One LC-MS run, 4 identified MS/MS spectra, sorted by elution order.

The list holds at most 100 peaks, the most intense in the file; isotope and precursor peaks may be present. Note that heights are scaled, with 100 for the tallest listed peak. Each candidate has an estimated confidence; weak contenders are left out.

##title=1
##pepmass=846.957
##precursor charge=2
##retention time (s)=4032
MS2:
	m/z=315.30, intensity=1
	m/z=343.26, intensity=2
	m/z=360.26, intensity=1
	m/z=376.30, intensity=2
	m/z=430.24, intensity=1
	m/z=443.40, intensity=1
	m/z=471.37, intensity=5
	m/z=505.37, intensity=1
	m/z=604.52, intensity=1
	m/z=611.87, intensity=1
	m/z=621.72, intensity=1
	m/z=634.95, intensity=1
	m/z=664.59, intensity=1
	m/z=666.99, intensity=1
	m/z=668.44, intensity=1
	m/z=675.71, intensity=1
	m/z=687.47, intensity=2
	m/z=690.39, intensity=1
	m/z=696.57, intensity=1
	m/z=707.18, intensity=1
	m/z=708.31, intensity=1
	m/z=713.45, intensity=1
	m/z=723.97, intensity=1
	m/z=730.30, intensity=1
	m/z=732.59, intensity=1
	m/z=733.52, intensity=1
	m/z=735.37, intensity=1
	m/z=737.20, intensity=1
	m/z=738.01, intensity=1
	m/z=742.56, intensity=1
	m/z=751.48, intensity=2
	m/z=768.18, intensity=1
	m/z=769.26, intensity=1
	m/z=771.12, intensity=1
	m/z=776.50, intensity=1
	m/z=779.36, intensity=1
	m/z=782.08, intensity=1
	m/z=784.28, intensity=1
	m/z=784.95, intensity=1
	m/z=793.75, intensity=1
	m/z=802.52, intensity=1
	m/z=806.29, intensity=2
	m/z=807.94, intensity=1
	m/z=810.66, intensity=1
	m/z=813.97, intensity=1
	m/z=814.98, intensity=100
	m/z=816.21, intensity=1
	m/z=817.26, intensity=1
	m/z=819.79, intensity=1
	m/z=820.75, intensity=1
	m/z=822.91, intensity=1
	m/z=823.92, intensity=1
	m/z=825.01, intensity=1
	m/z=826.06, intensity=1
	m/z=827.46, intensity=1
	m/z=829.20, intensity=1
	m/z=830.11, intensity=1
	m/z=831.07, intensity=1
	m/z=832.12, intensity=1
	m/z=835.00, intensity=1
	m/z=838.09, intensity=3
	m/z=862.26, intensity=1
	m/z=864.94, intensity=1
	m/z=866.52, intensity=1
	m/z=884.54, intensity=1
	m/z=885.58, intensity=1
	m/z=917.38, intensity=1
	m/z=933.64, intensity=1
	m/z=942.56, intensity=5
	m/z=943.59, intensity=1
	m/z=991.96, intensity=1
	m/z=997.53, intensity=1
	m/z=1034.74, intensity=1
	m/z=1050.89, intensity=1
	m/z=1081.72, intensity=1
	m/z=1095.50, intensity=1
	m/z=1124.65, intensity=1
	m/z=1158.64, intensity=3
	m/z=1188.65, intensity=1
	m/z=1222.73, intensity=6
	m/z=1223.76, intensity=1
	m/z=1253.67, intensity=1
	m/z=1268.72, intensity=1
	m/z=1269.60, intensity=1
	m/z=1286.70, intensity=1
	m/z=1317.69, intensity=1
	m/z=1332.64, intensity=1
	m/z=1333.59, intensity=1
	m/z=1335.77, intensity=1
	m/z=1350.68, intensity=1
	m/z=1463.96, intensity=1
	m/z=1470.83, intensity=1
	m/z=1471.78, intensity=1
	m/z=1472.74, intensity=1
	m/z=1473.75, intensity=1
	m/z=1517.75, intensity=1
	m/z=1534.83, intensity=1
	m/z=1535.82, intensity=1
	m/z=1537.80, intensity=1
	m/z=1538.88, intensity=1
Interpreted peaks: 751.48: y4 | 1222.73: y8 | 471.37: b2 | 942.56: b6 | 838.09: precursor-H2O^2+ | 943.59: b6 13C | 1223.76: y8 13C
ID: (tmt)-IQPQMDM(ox)VEK(tmt)
P(correct): 0.90
Modifications: a TMT 6/10/11-plex tag on the N-terminus, oxidation on M7 and a TMT 6/10/11-plex tag on K10; Backbone bonds with an ion: 2 of 9

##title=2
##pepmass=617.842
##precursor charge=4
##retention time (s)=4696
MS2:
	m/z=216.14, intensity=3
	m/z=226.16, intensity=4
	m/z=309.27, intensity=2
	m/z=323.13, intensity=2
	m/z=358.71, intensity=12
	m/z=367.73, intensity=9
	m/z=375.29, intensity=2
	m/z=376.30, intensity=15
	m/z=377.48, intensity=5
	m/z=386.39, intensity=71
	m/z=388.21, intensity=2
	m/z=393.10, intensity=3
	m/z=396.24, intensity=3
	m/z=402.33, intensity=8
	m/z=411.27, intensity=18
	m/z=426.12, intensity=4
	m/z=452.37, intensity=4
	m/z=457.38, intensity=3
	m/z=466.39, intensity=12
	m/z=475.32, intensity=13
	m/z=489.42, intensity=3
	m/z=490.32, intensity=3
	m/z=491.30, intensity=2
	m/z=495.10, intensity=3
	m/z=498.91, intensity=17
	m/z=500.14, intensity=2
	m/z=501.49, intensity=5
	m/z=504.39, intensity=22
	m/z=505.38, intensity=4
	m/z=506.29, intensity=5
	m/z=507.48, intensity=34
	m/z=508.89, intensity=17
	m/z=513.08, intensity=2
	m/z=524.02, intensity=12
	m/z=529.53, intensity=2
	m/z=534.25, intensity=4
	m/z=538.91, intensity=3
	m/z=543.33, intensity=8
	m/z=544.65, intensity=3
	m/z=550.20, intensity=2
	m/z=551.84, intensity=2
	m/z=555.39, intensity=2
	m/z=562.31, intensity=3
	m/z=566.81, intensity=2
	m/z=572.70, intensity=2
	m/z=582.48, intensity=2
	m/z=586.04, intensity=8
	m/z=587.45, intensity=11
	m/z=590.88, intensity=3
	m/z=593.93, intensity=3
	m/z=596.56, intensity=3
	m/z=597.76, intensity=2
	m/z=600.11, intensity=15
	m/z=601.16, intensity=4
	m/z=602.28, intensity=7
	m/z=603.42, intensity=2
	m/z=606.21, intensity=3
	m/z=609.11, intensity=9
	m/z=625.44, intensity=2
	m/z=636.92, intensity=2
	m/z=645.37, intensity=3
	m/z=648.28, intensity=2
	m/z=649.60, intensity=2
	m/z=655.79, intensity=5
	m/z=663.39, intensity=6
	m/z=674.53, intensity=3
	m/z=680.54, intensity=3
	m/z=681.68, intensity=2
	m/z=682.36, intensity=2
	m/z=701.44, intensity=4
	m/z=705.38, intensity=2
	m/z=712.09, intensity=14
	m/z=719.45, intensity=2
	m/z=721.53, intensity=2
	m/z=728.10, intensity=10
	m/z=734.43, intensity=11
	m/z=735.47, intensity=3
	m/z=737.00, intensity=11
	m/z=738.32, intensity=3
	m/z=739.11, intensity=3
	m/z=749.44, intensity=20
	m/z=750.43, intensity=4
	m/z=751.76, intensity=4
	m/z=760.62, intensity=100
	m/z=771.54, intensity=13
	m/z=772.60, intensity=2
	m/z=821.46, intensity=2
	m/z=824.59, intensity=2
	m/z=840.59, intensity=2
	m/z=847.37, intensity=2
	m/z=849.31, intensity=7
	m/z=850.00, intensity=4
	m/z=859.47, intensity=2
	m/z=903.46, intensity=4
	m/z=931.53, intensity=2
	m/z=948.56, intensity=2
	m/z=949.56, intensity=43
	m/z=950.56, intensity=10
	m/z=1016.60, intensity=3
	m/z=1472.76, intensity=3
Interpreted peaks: 376.30: y1 | 504.39: y2 | 674.53: y4 | 771.54: y5 | 386.39: y5^2+ | 498.91: y7^2+ | 712.09: y11^2+ | 760.62: y12^2+ | 824.59: y13^2+ | 903.46: y15^2+ | 562.31: b4 | 734.43: b6 | 367.73: b6^2+ | 821.46: b7 | 411.27: b7^2+ | 949.56: b8 | 475.32: b8^2+ | 524.02: b9^2+ | 680.54: b12^2+ | 1472.76: b13 | 737.00: b13^2+ | 645.37: b5-H2O | 728.10: b13-H2O^2+ | 377.48: y1 13C | 505.38: y2 13C | 735.47: b6 13C | 772.60: y5 13C | 950.56: b8 13C
ID: (tmt)-SSSATASQPPESLPQPGLQK(tmt)
P(correct): 0.99
Modifications: a TMT 6/10/11-plex tag on the N-terminus and a TMT 6/10/11-plex tag on K20; Backbone bonds with an ion: 12 of 19

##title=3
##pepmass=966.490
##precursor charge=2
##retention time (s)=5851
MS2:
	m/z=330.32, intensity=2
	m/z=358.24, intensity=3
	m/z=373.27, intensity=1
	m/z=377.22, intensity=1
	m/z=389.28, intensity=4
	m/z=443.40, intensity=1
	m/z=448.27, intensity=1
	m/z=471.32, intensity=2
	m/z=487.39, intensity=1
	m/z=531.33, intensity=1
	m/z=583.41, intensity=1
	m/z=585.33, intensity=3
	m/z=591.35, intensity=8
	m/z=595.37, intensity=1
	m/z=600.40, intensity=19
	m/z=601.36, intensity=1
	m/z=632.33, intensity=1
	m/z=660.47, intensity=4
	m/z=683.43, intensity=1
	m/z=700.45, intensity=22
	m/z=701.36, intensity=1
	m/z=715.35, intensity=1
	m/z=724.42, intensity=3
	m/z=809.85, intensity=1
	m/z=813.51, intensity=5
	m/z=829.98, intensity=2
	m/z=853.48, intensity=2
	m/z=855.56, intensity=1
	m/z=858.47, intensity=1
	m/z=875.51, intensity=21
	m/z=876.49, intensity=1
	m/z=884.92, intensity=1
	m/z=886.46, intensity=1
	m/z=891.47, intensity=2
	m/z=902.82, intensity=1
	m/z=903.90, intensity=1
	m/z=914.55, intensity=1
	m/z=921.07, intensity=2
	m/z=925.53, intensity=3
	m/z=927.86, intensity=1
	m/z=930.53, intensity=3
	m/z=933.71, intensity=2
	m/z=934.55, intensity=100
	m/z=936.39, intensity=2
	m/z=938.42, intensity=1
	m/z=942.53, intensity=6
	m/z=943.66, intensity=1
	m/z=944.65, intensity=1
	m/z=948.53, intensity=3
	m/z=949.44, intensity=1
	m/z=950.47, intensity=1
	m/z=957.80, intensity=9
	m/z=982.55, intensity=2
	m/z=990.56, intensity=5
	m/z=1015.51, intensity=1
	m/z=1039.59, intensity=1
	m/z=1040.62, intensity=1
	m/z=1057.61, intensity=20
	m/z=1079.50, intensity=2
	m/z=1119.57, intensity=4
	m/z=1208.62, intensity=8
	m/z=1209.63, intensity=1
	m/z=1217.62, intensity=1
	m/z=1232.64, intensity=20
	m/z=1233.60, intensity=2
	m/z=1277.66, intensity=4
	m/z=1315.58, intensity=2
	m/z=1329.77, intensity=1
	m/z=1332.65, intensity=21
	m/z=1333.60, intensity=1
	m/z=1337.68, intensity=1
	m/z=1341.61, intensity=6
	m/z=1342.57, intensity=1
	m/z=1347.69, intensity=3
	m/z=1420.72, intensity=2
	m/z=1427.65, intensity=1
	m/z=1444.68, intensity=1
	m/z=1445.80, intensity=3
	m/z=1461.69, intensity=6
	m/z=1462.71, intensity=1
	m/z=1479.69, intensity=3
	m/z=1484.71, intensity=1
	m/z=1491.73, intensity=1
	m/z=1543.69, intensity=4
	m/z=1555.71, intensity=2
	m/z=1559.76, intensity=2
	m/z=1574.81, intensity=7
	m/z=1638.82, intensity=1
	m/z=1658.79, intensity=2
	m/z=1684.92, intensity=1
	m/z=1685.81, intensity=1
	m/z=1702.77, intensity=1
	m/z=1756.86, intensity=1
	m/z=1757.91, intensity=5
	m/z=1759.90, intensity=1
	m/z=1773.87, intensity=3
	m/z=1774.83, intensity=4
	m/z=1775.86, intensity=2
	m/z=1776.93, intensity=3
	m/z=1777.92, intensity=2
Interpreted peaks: 600.40: y5 | 875.51: y7 | 990.56: y8 | 1119.57: y9 | 1232.64: y10 | 1347.69: y11 | 1461.69: y12 | 1574.81: y13 | 358.24: b1 | 471.32: b2 | 585.33: b3 | 700.45: b4 | 813.51: b5 | 942.53: b6 | 1057.61: b7 | 1332.65: b9 | 1445.80: b10 | 1757.91: b13 | 925.53: b6-NH3 | 957.80: precursor-H2O^2+ | 601.36: y5 13C | 701.36: b4 13C | 876.49: y7 13C | 943.66: b6 13C | 1233.60: y10 13C | 1333.60: b9 13C | 1462.71: y12 13C
ID: (tmt)-QLNDIEDC(cam)DLNVVR
P(correct): 0.99
Modifications: a TMT 6/10/11-plex tag on the N-terminus and carbamidomethylation on C8; Backbone bonds with an ion: 10 of 13

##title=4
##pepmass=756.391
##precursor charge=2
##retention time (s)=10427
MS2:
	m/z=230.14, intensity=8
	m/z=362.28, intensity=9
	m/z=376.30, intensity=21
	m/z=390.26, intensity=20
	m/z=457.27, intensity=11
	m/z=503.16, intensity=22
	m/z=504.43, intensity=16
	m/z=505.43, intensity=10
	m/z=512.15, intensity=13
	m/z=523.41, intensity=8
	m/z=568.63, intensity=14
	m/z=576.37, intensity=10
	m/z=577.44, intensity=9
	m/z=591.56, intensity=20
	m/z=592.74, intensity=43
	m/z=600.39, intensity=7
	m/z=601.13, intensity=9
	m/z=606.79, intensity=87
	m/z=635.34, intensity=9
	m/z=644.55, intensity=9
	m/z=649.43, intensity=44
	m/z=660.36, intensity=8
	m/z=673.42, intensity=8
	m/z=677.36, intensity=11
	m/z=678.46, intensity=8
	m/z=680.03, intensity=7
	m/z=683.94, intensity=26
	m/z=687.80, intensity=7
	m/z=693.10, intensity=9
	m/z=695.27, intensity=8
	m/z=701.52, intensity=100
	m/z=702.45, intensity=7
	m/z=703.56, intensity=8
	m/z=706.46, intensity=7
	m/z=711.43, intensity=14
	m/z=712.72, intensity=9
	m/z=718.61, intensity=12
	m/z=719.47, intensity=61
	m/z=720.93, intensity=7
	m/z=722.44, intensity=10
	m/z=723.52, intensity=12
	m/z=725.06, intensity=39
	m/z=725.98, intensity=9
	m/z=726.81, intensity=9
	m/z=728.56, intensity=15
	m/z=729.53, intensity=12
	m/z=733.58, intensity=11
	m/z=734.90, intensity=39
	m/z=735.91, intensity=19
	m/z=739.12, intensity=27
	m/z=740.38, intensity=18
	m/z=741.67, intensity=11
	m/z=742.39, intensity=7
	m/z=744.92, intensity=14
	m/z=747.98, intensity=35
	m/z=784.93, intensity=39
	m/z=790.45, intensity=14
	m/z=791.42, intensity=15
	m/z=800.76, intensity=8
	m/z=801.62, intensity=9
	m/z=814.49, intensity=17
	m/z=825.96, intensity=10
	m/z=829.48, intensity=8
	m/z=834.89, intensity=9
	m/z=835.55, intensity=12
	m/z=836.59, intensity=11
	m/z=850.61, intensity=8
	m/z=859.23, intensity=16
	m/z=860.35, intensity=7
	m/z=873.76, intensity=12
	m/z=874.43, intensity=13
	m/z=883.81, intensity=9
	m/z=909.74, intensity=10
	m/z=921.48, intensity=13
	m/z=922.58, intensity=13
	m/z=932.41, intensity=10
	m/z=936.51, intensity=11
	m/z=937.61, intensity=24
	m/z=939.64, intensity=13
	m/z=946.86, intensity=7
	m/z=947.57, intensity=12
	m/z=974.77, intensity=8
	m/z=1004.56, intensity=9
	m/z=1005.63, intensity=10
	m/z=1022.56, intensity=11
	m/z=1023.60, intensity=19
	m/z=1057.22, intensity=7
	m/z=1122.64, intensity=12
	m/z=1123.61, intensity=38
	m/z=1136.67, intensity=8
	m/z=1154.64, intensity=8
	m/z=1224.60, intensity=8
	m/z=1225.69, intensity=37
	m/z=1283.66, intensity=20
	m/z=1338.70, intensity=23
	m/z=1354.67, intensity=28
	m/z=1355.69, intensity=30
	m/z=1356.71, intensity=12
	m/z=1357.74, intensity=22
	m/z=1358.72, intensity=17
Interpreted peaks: 722.44: y6 | 835.55: y7 | 936.51: y8 | 1122.64: y9 | 390.26: b1 | 576.37: b2 | 677.36: b3 | 790.45: b4 | 921.48: b5 | 1022.56: b6 | 1224.60: b8 | 1004.56: b6-H2O | 362.28: a1 | 649.43: a3
ID: (tmt)-C(cam)WTLMTMAIR
P(correct): 0.90
Modifications: a TMT 6/10/11-plex tag on the N-terminus and carbamidomethylation on C1; Backbone bonds with an ion: 7 of 9

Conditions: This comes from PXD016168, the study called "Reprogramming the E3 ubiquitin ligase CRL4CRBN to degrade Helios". Organism of origin: Homo sapiens. The proteins underwent trypsin digestion. Acquired on Orbitrap Fusion Lumos with CID. Fragment tolerance: 0.5 m/z.